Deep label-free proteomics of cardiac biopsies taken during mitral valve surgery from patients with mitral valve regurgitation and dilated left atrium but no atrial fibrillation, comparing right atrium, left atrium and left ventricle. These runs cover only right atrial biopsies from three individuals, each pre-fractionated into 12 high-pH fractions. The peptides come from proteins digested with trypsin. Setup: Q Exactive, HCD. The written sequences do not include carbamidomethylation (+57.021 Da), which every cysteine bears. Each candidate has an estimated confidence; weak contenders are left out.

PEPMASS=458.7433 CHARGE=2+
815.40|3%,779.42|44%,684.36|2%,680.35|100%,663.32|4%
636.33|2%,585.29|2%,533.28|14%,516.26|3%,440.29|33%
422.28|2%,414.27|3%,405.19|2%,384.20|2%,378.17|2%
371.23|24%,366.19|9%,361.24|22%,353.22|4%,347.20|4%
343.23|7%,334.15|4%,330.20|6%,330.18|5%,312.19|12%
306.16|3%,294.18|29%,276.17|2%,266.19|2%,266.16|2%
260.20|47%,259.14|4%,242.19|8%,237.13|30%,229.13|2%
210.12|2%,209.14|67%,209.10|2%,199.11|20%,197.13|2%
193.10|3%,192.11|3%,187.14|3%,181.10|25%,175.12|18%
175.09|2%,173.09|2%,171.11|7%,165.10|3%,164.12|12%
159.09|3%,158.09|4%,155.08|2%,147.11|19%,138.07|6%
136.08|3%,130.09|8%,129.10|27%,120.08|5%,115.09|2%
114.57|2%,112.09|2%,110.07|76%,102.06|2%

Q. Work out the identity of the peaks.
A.
  175.12 y1 +R
  276.17 y2 +T
  347.20 y3 +A
  533.28 y4 +W
  680.35 y5 +F
  779.42 y6 +V
  237.13 b2 +HV
  384.20 b3 +F
  158.09 y1-NH3
  259.14 y2-NH3
  330.18 y3-NH3
  516.26 y4-NH3
  663.32 y5-NH3
  366.19 b3-H2O
  209.14 a2
  155.08 int(AT-H2O)
  173.09 int(AT)
  306.16 int(FW-CO)
  334.15 int(FW)
  405.19 int(FWA)
  110.07 imm H
  112.09 imm R-NH3
  120.08 imm F
  159.09 imm W

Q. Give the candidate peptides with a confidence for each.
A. HVFWATR
Est. probability: 0.99

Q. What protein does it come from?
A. Polyprenol dehydrogenase (DHRSX, Q8N5I4), residues 250 to 256.

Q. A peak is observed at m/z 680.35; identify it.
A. The m/z 680.35 peak is y5, meaning the last 5 residues (FWATR), charge 1+.

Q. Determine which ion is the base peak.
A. m/z 680.35 is due to y5, that is, the last 5 residues (FWATR), charge 1+.

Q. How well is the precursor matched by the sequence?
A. Theoretical m/z 458.7430; mass error +0.6 ppm.